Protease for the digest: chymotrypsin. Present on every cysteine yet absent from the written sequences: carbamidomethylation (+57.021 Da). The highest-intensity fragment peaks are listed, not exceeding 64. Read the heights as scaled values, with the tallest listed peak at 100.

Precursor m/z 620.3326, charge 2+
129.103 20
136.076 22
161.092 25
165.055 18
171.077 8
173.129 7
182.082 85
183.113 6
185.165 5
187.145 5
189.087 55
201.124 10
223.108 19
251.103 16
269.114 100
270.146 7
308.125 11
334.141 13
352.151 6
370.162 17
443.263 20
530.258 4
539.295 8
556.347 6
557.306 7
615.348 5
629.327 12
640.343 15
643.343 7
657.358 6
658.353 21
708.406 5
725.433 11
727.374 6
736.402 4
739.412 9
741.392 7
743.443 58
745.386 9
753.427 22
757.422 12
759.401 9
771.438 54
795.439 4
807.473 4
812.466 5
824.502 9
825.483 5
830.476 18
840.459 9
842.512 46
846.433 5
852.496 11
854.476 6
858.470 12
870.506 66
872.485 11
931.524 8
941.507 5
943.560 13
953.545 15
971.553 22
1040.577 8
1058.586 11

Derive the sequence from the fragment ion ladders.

The precursor, m/z 620.3326 with charge state 2+, has neutral mass 1238.651 Da.

Here is the y series, read from the C-terminus and starting from water plus a proton (19.018):
y1 182.082: +163.064 = Y
y2 269.114: +87.032 = S
y3 370.162: +101.048 = T
Delta (MH+ - last y): 869.50 = an unresolved gap

b-ion ladder, read starting at the N-terminus, from a single proton (1.007):
b? 443.263: +442.256 = an unresolved gap
b? 557.306: +114.043 = N
b? 658.353: +101.047 = T
b? 771.438: +113.085 = L/I
b? 870.506: +99.068 = V
b? 971.553: +101.047 = T
b? 1058.586: +87.033 = S
Remainder from the last b ion to MH+ minus water: 163.06 = Y

Together the steps give <442.256>NTLVTSY, with each open stretch written as its mass. I and L are not distinguished.

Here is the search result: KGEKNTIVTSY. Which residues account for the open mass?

442.256: KGEK, 442.254 by calculation
The peptide's calculated mass is 1238.651 Da.

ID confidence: 99%
Peak labels: immonium Y 136.076 | int. TS-CO 161.092 | int. TS-H2O 171.077 | int. VT-CO 173.129 | y1 182.082 | int. VT-H2O 183.113 | int. TS 189.087 | int. VT 201.124 | y2-H2O 251.103 | y2 269.114 | y3-H2O 352.151 | y3 370.162 | b4 443.263 | b5-H2O 539.295 | b5 557.306 | b6-H2O 640.343 | b6 658.353 | a7 743.443 | b7-H2O 753.427 | b7 771.438 | a8 842.512 | b8-H2O 852.496 | b8 870.506 | a9 943.560 | b9-H2O 953.545 | b9 971.553 | b10-H2O 1040.577 | b10 1058.586